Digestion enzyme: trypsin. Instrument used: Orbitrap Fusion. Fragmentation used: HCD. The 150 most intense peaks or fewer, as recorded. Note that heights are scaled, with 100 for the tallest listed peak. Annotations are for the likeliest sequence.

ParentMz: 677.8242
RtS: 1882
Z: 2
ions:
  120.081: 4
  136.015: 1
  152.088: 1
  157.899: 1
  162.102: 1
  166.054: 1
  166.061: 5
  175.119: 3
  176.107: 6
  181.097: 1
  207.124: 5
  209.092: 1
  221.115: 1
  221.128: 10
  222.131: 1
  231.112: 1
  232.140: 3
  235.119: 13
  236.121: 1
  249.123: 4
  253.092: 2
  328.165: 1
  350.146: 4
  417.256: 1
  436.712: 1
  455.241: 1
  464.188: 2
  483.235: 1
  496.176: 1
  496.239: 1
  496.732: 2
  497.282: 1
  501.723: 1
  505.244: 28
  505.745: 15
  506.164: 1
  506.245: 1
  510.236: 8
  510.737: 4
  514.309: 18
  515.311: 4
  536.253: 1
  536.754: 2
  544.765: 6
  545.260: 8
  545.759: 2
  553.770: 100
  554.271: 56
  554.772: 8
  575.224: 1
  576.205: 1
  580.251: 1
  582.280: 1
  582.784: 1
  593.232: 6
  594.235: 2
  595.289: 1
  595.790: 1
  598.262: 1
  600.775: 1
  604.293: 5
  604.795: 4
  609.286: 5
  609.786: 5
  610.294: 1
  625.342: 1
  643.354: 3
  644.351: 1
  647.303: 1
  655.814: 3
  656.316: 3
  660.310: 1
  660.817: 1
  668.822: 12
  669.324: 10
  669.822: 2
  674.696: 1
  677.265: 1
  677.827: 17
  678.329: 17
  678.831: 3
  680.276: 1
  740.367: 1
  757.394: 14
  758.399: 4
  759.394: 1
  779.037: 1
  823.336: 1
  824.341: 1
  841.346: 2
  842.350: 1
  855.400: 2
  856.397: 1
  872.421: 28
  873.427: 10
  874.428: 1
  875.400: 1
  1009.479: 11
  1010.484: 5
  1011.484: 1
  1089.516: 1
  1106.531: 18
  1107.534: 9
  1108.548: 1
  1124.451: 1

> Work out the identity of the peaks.
175.12: y1
232.14: y2
417.26: y4
514.31: y5
643.35: y6
757.39: y7
872.42: y8
436.71: y8(2+)
1009.48: y9
505.24: y9(2+)
1106.53: y10
553.77: y10(2+)
604.29: y11(2+)
249.12: b2
483.24: b4
598.26: b5
841.35: b7
497.28: y5-NH3
625.34: y6-H2O
740.37: y7-NH3
855.40: y8-NH3
496.24: y9-H2O(2+)
496.73: y9-NH3(2+)
1089.52: y10-NH3
544.77: y10-H2O(2+)
545.26: y10-NH3(2+)
595.29: y11-H2O(2+)
231.11: b2-H2O
328.17: b3-H2O
580.25: b5-H2O
823.34: b7-H2O
221.13: a2
455.24: a4
668.82: precursor-H2O(2+)
677.83: precursor(2+)
207.12: int PH-CO
235.12: int PH
253.09: int HD
350.15: int PHD
464.19: int PHDN
496.18: int HDNE
593.23: int PHDNE
120.08: F immonium
222.13: a2 13C
236.12: int PH 13C
505.75: y9(2+) 13C
506.25: y9(2+) 13C2
515.31: y5 13C
545.76: y10-NH3(2+) 13C
554.27: y10(2+) 13C
554.77: y10(2+) 13C2
594.24: int PHDNE 13C
595.79: y11-H2O(2+) 13C
604.80: y11(2+) 13C
644.35: y6 13C
669.32: precursor-H2O(2+) 13C
669.82: precursor-H2O(2+) 13C2
678.33: precursor(2+) 13C
678.83: precursor(2+) 13C2
758.40: y7 13C
824.34: b7-H2O 13C
842.35: b7 13C
856.40: y8-NH3 13C
873.43: y8 13C
874.43: y8 13C2
1010.48: y9 13C
1011.48: y9 13C2
1107.53: y10 13C

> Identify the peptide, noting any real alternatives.
  FTPHDNEPGKGR, probability 0.99

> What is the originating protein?
PAX3- and PAX7-binding protein 1 (PAXBP1, Q9Y5B6), residues 241 to 252.

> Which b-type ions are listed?
b2, b4, b5 and b7.

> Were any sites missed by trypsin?
The chain stayed uncut after K10, which makes 1.

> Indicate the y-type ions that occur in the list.
y1, y2, y4, y5, y6, y7, y8, y9, y10 and y11.